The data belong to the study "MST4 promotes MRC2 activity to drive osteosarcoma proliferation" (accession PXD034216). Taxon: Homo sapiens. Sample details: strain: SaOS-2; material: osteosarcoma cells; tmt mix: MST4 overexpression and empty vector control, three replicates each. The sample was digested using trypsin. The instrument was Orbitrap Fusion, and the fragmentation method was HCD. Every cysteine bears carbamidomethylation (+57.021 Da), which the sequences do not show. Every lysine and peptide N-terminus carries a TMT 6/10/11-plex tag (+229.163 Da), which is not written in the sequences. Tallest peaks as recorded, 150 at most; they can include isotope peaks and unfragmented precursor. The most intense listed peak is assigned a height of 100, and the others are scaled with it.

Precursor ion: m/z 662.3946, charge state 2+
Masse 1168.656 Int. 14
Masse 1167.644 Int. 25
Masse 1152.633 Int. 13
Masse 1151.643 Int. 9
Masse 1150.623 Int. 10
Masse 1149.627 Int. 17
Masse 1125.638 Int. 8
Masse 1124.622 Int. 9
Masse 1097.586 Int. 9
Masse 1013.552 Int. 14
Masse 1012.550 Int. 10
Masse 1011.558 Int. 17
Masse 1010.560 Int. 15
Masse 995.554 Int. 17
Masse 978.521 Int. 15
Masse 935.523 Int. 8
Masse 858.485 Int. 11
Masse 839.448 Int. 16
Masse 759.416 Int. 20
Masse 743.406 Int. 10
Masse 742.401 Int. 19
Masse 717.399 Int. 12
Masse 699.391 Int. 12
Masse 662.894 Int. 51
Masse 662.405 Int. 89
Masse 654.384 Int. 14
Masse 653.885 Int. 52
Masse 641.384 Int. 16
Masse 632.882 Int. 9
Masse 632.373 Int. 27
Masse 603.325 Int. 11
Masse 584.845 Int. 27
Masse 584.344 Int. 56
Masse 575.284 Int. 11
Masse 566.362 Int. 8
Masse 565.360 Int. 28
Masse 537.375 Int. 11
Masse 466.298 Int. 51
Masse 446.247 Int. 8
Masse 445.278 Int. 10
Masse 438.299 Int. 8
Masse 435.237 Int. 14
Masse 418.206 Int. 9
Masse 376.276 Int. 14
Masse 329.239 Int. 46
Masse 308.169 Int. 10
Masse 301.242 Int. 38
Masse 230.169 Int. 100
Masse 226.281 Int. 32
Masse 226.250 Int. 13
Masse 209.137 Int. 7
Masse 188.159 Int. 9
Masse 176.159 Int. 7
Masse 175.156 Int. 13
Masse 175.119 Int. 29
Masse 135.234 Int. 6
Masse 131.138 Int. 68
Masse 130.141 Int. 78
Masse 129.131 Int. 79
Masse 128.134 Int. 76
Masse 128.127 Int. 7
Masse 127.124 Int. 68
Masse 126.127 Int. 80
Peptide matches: {"VHVPARPYR": "fairly high"}
Chemical formula: C58[13C]4H99N18[15N]O13; Theoretical neutral mass: 1322.7774 Da; Precursor error: -2.1 ppm; Intensity explained: 60%; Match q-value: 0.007; From protein: Proliferation marker protein Ki-67 (MKI67, P46013); Protein positions: 727-735; Organism: Homo sapiens
Identified fragments:
* 175.12 = y1
* 435.24 = y3
* 759.42 = y6
* 858.49 = y7
* 995.55 = y8
* 329.24 = b1
* 466.30 = b2
* 565.36 = b3
* 445.28 = b6 2+
* 418.21 = y3-NH3
* 742.40 = y6-NH3
* 978.52 = y8-NH3
* 301.24 = a1
* 438.30 = a2
* 537.38 = a3
* 653.89 = prec-NH3 2+
* 230.17 = intact tag
* 126.13 = reporter
* 127.12 = reporter
* 128.13 = reporter
* 128.13 = reporter
* 129.13 = reporter
* 130.14 = reporter
* 131.14 = reporter
* 566.36 = b3 iso1
* 654.38 = prec-NH3 2+ iso1
* 743.41 = y6-NH3 iso1